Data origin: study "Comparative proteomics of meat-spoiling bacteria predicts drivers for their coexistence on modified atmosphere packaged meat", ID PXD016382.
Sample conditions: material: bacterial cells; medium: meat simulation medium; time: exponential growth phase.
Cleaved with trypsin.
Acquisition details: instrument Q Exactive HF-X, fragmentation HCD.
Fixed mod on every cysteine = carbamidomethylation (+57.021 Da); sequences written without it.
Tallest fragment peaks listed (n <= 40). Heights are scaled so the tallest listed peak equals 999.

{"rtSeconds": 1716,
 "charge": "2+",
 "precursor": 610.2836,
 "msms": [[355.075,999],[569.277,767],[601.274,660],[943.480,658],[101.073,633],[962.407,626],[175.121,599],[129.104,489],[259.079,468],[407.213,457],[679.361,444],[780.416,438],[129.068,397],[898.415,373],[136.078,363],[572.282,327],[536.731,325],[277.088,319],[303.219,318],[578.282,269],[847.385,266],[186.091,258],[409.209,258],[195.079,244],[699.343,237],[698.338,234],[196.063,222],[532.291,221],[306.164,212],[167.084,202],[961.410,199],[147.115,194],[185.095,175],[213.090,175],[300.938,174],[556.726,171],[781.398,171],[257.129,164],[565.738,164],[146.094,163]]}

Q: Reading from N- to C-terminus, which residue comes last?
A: Residue: lysine (K).

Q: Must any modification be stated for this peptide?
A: Yes (oxidation on M2).

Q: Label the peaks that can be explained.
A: y1 +K 147.115; y2 +R 303.219; y4 +ND 532.291; y5 +F 679.361; y6 +T 780.416; y7 +Y 943.480; b2 +EM[Oxidation] 277.088; y1-H2O 129.104; b2-CH4SO 213.090; b2-H2O 259.079; parent-CH4SO 2+ 578.282; parent-H2O 2+ 601.274; immonium Y 136.078

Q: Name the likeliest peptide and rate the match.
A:
#1 EM[Oxidation]YTFNDRK - 99%

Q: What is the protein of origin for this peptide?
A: Histidine--tRNA ligase (hisS, A0A1D2L7L8, Brochothrix thermosphacta), residues 64 to 72.